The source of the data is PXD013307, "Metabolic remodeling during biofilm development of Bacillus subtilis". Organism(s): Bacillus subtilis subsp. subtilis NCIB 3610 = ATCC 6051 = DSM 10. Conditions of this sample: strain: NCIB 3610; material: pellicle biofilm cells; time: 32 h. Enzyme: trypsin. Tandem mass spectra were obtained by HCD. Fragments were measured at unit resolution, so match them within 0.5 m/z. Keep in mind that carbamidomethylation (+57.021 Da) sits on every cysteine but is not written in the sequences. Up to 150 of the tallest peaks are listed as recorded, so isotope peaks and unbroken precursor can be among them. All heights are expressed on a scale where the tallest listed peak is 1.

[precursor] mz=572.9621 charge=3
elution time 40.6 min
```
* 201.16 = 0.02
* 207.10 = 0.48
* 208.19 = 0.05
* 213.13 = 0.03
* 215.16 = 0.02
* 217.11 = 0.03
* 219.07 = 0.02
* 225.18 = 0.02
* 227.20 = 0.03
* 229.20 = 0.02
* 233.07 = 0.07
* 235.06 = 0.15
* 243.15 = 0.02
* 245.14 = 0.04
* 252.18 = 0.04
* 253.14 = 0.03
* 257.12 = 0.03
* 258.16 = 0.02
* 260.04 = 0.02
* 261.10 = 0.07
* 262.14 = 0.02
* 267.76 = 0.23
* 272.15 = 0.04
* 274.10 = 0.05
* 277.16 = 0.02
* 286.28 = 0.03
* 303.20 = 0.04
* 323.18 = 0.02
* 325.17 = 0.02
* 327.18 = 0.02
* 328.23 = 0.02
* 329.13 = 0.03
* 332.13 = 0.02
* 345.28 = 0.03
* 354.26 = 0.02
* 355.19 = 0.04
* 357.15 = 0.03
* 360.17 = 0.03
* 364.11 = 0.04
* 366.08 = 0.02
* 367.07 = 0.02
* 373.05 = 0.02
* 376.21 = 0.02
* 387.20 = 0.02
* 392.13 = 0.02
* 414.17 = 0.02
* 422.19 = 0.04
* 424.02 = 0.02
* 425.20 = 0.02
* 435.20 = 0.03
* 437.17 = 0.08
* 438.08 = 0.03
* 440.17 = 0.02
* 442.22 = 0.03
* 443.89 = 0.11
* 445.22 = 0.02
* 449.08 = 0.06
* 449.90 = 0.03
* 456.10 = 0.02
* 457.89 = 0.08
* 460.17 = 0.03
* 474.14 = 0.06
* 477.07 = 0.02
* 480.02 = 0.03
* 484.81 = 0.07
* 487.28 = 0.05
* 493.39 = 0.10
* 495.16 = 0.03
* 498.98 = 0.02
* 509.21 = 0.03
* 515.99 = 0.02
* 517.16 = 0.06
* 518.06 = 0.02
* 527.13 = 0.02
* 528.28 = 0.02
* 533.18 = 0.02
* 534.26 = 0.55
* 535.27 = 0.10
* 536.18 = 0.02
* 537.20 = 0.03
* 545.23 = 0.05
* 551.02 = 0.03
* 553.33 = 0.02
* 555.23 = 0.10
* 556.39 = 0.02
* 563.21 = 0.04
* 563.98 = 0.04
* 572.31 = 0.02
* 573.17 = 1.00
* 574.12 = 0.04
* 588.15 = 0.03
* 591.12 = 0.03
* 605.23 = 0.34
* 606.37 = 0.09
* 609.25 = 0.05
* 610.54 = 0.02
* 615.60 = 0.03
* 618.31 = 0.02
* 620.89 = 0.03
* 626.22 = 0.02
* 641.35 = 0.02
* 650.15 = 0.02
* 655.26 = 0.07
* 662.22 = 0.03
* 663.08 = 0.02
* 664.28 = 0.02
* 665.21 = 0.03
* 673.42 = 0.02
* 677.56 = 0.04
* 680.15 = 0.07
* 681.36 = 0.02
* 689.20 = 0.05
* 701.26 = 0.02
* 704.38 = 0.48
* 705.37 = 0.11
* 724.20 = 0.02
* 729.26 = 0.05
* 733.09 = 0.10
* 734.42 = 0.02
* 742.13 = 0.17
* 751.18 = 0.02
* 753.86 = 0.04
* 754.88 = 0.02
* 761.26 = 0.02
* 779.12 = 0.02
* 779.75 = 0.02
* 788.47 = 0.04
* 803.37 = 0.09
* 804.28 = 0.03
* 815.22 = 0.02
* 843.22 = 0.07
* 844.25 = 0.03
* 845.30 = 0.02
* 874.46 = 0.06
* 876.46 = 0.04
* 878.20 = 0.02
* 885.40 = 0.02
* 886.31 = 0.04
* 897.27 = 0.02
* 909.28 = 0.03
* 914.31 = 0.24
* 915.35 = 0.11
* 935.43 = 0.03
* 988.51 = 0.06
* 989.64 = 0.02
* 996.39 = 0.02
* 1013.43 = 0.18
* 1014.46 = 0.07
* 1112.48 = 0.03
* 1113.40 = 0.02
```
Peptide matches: {"SFELDHNAVVAPYVR": "confident, 99%"}
Modifications: none | Elemental formula: C78H117N21O23 | Calculated mass: 1715.8631 Da | Mass error: +0.8 ppm | Share of listed intensity explained: 47% | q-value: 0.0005 | Taxon: Bacillus subtilis
Assigned peaks: 534.26 (y4), 207.10 (a2), 704.38 (y6), 605.23 (y5), 914.31 (b8), 267.76 (y4++), 1013.43 (b9), 742.13 (y13++), 235.06 (b2), 705.37 (y6 13C), 915.35 (b8 13C), 535.27 (y4 13C), 606.37 (y5 13C), 803.37 (y7), 457.89 (b8++), 437.17 (y3), 1014.46 (b9 13C), 843.22 (b7), 874.46 (y8), 517.16 (y4-NH3), 988.51 (y9), 729.26 (b6), 274.10 (y2), 563.21 (y10++), 364.11 (b3), 1112.48 (b10), 844.25 (b7 13C), 804.28 (y7 13C), 989.64 (y9 13C), 518.06 (y4-NH3 13C), 1113.40 (b10 13C)